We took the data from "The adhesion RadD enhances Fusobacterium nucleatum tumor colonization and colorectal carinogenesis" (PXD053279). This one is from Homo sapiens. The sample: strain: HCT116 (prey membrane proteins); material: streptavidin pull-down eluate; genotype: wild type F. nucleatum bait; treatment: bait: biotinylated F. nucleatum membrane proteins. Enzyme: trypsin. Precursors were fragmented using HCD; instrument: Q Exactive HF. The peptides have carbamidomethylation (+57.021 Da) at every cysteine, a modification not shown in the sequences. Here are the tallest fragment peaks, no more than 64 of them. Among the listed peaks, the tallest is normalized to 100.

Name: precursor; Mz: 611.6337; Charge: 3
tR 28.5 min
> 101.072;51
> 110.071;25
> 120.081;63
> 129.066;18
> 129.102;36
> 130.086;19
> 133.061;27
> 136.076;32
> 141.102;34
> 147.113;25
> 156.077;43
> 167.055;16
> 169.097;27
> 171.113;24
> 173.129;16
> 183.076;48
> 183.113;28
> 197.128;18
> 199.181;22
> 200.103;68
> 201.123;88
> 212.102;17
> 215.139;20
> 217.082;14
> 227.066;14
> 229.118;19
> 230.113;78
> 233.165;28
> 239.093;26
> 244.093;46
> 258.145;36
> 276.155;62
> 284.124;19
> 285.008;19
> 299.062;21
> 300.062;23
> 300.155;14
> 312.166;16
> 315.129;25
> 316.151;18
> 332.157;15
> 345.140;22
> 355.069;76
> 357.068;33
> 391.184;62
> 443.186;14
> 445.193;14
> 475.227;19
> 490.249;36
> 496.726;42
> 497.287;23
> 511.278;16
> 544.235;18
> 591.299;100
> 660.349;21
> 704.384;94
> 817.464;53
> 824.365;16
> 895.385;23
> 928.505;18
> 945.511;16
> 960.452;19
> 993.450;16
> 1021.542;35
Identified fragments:
m/z 147.113: y1
m/z 276.155: y2
m/z 391.184: y3
m/z 490.249: y4
m/z 591.299: y5
m/z 704.384: y6
m/z 817.464: y7
m/z 945.511: y8
m/z 200.103: b2
m/z 315.129: b3
m/z 443.186: b4
m/z 544.235: b5
m/z 129.102: y1-H2O
m/z 130.086: y1-NH3
m/z 258.145: y2-H2O
m/z 928.505: y8-NH3
m/z 183.076: b2-NH3
m/z 316.151: internal-TVD
m/z 345.140: internal-DQT
m/z 445.193: internal-TVDE
m/z 101.072: imm(Q)
Leading candidate: AQDQTQDTQLITVDEK
ID confidence: very strong
Alternative assignments: none in contention
Modified residues: none
Theoretical neutral mass: 1831.8800 Da
Precursor mass error: -0.4 ppm
Share of listed intensity explained: 41%
Measured neutral mass: 1831.879 Da
Peptide ends: one end was not made by the enzyme